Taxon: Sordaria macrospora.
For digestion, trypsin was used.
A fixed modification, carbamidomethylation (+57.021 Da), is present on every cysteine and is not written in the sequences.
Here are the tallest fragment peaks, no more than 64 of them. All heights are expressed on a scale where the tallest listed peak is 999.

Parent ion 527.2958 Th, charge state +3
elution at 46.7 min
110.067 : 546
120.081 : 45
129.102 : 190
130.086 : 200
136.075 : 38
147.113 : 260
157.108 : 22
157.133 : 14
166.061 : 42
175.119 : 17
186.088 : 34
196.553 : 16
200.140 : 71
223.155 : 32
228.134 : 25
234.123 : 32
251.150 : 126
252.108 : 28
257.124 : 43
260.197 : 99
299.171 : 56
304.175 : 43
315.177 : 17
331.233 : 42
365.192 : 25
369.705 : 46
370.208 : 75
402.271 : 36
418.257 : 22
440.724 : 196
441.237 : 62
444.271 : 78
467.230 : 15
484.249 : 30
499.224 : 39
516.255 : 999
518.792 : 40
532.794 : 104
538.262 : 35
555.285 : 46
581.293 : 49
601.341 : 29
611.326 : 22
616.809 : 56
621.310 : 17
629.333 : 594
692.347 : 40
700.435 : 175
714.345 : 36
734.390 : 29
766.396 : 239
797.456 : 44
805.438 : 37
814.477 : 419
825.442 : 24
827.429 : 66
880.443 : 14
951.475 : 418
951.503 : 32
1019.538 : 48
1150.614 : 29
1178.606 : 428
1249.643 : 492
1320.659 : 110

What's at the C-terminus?
K (lysine).

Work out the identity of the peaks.
147.11 is y1, 260.20 is y2, 331.23 is y3, 402.27 is y4, 700.44 is y7, 814.48 is y8, 304.18 is b2, 516.26 is b4, 629.33 is b5, 315.18 is b5^2, 766.40 is b6, 880.44 is b7, 440.72 is b7^2, 951.48 is b8, 1178.61 is b10, 1249.64 is b11, 129.10 is y1-H2O, 130.09 is y1-NH3, 797.46 is y8-NH3, 499.22 is b4-NH3, 611.33 is b5-H2O, 467.23 is b8-H2O^2, 581.29 is b10-NH3^2, 616.81 is b11-NH3^2, 601.34 is a5, 1150.61 is a10, 186.09 is internal NA, 200.14 is internal IN-CO, 223.16 is internal LH-CO, 228.13 is internal IN, 251.15 is internal LH, 252.11 is internal HN, 257.12 is internal NAA, 299.17 is internal NAI, 365.19 is internal LHN, 370.21 is internal AINA, 120.08 is imm(F)

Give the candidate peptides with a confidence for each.
1) RFPDLHNAINAAIK | 0.99

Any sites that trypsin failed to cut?
Total missed: 1 (after R1).

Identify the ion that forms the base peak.
The ion b4 gives the peak at m/z 516.255; it corresponds to the first 4 residues (RFPD), charge 1+.